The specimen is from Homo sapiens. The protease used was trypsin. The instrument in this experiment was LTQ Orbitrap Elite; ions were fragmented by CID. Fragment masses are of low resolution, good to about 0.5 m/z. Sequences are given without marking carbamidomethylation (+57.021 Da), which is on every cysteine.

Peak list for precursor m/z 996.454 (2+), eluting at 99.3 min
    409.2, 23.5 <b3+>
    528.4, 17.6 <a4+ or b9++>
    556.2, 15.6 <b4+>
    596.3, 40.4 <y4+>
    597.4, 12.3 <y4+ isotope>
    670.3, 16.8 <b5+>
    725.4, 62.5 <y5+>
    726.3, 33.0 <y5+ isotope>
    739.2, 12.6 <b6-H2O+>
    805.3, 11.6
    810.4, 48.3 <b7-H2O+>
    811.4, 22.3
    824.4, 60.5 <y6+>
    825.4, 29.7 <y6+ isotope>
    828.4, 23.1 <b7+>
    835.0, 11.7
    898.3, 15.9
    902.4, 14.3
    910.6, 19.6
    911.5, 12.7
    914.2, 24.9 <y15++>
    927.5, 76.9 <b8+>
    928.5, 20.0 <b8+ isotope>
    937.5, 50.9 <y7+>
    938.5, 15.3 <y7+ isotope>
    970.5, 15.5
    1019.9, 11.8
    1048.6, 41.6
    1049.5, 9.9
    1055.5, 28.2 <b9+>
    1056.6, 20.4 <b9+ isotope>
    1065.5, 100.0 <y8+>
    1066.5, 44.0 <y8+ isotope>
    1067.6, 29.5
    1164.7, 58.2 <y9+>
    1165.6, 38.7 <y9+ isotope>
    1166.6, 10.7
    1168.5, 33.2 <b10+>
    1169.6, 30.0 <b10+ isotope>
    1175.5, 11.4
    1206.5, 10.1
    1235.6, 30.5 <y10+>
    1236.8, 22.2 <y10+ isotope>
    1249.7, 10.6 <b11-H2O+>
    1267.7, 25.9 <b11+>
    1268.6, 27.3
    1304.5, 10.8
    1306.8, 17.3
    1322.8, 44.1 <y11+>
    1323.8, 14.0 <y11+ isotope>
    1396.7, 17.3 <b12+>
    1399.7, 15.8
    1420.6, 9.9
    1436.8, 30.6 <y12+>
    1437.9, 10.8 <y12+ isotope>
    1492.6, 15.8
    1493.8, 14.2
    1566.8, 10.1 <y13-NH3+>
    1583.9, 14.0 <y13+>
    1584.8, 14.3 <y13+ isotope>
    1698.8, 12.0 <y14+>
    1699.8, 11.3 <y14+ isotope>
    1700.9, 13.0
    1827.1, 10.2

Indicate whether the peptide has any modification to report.
Affirmative: formylation on the N-terminus.

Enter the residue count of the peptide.
Residue count: 16.

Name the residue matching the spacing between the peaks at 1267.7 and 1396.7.
Measured gap 129.0 versus residue mass 129.0: a match to glutamate (E).

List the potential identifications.
(+27.99)-HQDFNSAVQLVENFCR - probable, 90%

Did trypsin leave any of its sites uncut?
Zero.

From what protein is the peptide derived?
Prothrombin (F2, P00734), residues 248 to 263.

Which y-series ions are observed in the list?
y4, y5, y6, y7, y8, y9, y10, y11, y12, y13, y14 and y15.

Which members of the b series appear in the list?
b3, b4, b5, b7, b8, b9, b10, b11 and b12.